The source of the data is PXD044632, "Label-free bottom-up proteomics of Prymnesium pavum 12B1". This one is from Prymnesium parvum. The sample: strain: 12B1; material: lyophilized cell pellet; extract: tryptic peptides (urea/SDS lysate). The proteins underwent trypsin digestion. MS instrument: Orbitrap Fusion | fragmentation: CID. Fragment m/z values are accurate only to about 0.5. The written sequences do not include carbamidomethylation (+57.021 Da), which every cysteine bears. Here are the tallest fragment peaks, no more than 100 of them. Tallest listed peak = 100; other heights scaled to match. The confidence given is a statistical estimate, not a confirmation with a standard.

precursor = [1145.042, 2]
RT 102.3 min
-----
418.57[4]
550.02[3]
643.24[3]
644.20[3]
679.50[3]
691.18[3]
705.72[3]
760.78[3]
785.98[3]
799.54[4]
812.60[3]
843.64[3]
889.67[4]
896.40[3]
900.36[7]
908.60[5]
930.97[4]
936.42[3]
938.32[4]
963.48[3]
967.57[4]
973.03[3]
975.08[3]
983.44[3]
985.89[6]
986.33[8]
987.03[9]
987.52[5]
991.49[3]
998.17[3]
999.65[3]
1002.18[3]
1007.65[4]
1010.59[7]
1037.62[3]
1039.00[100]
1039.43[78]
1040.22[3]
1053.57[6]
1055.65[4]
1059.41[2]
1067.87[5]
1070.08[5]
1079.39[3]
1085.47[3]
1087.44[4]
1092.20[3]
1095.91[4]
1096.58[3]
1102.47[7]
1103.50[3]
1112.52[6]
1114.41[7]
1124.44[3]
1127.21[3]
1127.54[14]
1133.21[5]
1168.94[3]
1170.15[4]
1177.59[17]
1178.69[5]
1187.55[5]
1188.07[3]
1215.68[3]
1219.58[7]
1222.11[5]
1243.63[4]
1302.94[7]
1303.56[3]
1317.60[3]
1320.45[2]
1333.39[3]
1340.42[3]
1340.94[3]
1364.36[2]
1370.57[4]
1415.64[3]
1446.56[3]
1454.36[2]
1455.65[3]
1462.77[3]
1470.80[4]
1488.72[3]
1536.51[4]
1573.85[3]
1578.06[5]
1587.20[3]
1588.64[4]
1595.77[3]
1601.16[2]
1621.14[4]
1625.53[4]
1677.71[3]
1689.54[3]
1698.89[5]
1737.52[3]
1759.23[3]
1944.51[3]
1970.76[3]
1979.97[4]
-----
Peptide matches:
  VLPPEQYEGVVEEDISDAGSR, probability 98%
PTMs: none; Elemental formula: C98H153N25O38; Explained intensity: 25%; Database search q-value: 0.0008; Protein match: protein disulfide-isomerase (AB1Y20_015103, A0AB34K0D5); Position in protein: 401-421; Order not shown by the fragments: V1-L2, P4-Y7, E8-V10, V11-R21
Ion assignments: y11 at 1177.59, y14 at 1462.77, y18 at 1979.97, y19(2+) at 1039.00, b10 at 1112.52, b8-18 at 938.32, a7 at 799.54, y11+i at 1178.69